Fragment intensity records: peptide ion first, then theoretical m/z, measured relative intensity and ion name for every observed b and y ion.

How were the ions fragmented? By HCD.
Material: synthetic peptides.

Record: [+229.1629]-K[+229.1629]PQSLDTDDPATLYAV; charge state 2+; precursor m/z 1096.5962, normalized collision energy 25
189.123 0.020 <y2+>
352.187 0.050 <y3+>
465.271 0.020 <y4+>
566.318 0.020 <y5+>
587.428 0.180 <b1+>
672.382 0.190 <b8++>
729.896 0.960 <b9++>
734.408 0.190 <y7+>
778.422 0.060 <b10++>
812.539 0.020 <b3+>
813.941 0.280 <b11++>
849.435 0.030 <y8+>
864.464 0.690 <b12++>
921.006 1.000 <b13++>
1002.538 0.940 <b14++>
1012.656 0.030 <b5+>
1038.057 0.690 <b15++>
1065.510 0.010 <y10+>
1127.682 0.070 <b6+>
1228.730 0.010 <b7+>
1343.757 0.060 <b8+>
1458.784 0.160 <b9+>
1605.764 0.020 <y15+>
1626.874 0.030 <b11+>

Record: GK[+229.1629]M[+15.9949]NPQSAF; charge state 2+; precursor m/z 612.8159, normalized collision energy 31
166.086 0.150 <y1+>
237.123 0.070 <y2+>
338.686 0.110 <b4++>
387.212 0.210 <b5++>
415.287 0.210 <b2+>
451.242 0.290 <b6++>
494.758 0.380 <b7++>
530.276 0.390 <b8++>
549.267 0.280 <y5+>
562.322 0.190 <b3+>
676.365 1.000 <b4+>
901.476 0.290 <b6+>
988.508 0.040 <b7+>

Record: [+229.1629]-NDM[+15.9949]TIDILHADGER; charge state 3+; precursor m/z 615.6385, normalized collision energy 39
175.119 0.420 <y1+>
304.162 0.020 <y2+>
342.657 0.800 <y6++>
344.213 0.100 <b1+>
361.183 1.000 <y3+>
399.199 0.110 <y7++>
455.741 0.040 <y8++>
459.240 0.410 <b2+>
476.210 0.230 <y4+>
513.254 0.030 <y9++>
547.247 0.810 <y5+>
569.796 0.020 <y10++>
606.275 0.230 <b3+>
684.306 0.790 <y6+>
707.323 0.260 <b4+>
797.390 0.300 <y7+>
820.407 0.040 <b5+>
910.474 0.070 <y8+>
935.434 0.350 <b6+>
1025.501 0.150 <y9+>
1048.518 0.070 <b7+>
1138.585 0.020 <y10+>
1161.602 0.030 <b8+>

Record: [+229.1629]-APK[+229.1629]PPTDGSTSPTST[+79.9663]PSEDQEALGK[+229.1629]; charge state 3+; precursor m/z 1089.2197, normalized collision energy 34
301.207 0.520 <b1+>
376.276 0.270 <y1+>
378.263 0.190 <b3++>
398.260 0.030 <b2+>
426.789 0.040 <b4++>
433.297 0.740 <y2+>
525.839 0.090 <b6++>
546.381 0.400 <y3+>
583.353 1.000 <b7++>
611.863 0.040 <b8++>
617.418 0.460 <y4+>
651.841 0.130 <y10++>
655.379 0.150 <b9++>
705.903 0.230 <b10++>
746.461 0.220 <y5+>
749.419 0.510 <b11++>
755.518 0.490 <b3+>
797.946 0.030 <b12++>
848.470 0.280 <b13++>
874.520 0.290 <y6+>
884.914 0.040 <y14++>
891.986 0.040 <b14++>
989.547 0.200 <y7+>
1118.589 0.100 <y8+>
1165.698 0.160 <b7+>
1205.621 0.050 <y9+>
1302.674 0.580 <y10+>
1309.752 0.060 <b9+>
1410.799 0.050 <b10+>
1497.831 0.120 <b11+>
1695.932 0.050 <b13+>

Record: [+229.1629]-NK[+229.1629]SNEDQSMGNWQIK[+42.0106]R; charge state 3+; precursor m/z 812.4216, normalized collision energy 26
175.119 0.170 <y1+>
345.224 0.060 <y2+>
351.239 0.050 <b2++>
451.777 0.060 <b4++>
458.309 0.050 <y3+>
516.298 0.120 <b5++>
573.811 1.000 <b6++>
586.367 0.050 <y4+>
637.841 0.220 <b7++>
681.357 0.250 <b8++>
746.877 0.190 <b9++>
772.446 0.040 <y5+>
775.388 0.090 <b10++>
832.409 0.150 <b11++>
925.449 0.080 <b12++>
943.511 0.120 <y7+>
989.478 0.090 <b13++>
1046.020 0.050 <b14++>
1046.526 0.060 <y15++>
1074.551 0.060 <y8+>
1131.073 0.040 <b15++>
1161.583 0.050 <y9+>
1289.642 0.150 <y10+>
1404.669 0.030 <y11+>

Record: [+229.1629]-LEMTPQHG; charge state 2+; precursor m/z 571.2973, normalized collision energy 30
213.098 1.000 <y2+>
341.157 0.010 <y3+>
343.254 0.050 <b1+>
438.210 0.210 <y4+>
472.297 0.120 <b2+>
533.781 0.280 <b7++>
603.337 0.180 <b3+>
704.385 0.760 <b4+>
801.438 0.020 <b5+>
929.496 0.960 <b6+>